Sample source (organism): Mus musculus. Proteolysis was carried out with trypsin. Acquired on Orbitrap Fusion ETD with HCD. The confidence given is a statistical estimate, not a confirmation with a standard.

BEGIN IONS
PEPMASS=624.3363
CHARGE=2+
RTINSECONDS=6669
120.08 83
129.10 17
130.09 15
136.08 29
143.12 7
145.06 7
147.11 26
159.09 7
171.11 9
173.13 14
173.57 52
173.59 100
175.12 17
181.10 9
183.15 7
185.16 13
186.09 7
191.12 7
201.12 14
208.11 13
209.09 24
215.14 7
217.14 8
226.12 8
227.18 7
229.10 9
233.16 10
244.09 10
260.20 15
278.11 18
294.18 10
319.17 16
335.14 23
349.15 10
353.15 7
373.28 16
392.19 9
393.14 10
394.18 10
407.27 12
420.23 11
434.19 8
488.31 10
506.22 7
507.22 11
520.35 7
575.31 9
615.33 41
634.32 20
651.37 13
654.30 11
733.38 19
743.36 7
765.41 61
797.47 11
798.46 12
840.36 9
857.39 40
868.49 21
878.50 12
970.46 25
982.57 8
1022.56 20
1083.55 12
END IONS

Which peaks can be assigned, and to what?
y1 +K 147.11, y2 +L 260.20, y3 +L 373.28, y4 +D 488.31, y5 +Y 651.37, y6 +N 765.41, y7 +I 878.50, y9 +GS 1022.56, b2 +QP 226.12, y1-H2O 129.10, y1-NH3 130.09, b2-H2O 208.11, b2-NH3 209.09, b4-NH3 353.15, b8-H2O 857.39, b9-H2O 970.46, b10-H2O 1083.55, precursor-H2O(2+) 615.33, NYD internal 393.14, INYD internal 506.22, Y immonium 136.08

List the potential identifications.
QPGSINYDLLK
Match confidence: 99%